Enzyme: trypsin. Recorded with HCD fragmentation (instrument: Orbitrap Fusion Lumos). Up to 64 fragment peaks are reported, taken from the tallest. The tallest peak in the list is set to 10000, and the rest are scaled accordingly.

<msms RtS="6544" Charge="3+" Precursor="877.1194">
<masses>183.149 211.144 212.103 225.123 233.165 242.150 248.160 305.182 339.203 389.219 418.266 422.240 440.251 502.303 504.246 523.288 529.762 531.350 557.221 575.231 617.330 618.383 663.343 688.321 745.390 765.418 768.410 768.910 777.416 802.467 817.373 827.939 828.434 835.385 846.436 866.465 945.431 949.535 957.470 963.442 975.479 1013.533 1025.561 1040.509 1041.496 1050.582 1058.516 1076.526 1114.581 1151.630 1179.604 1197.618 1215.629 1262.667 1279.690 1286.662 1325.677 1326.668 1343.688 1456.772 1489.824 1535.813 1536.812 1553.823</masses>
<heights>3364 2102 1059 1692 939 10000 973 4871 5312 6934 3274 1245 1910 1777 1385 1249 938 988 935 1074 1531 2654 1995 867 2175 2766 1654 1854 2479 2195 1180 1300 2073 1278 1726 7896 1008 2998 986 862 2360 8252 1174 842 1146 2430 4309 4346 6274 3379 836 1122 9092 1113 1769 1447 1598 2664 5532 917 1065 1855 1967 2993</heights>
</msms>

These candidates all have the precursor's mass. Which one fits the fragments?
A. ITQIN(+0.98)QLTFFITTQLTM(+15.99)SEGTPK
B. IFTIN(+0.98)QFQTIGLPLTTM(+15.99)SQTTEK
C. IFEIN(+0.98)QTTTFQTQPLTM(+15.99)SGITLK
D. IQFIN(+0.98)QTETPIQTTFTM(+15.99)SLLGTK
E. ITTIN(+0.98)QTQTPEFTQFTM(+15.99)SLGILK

The peptide is IQFIN(+0.98)QTETPIQTTFTM(+15.99)SLLGTK (D). Matched b and y ions: 0 for A, 2 for B, 4 for C, 24 for D and 1 for E.

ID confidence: 95%
Labelled peaks:
248.160: y2
305.182: y3
418.266: y4
531.350: y5
618.383: y6
765.418: y7
866.465: y8
1013.533: y9
1114.581: y10
1215.629: y11
1343.688: y12
1456.772: y13
1553.823: y14
777.416: y14^2+
827.939: y15^2+
242.150: b2
389.219: b3
502.303: b4
617.330: b5
745.390: b6
846.436: b7
975.479: b8
1076.526: b9
1286.662: b11
802.467: y8-CH4SO
949.535: y9-CH4SO
1050.582: y10-CH4SO
1151.630: y11-CH4SO
1197.618: y11-H2O
1279.690: y12-CH4SO
1325.677: y12-H2O
1326.668: y12-NH3
663.343: y12-H2O^2+
1489.824: y14-CH4SO
1535.813: y14-H2O
768.410: y14-H2O^2+
768.910: y14-NH3^2+
225.123: b2-NH3
957.470: b8-H2O
1058.516: b9-H2O
183.149: internal PI-CO
211.144: internal PI
339.203: internal PIQ
440.251: internal TPIQ
504.246: internal QFIN(+0.98)
828.434: y15^2+ iso1
1536.812: y14-H2O iso1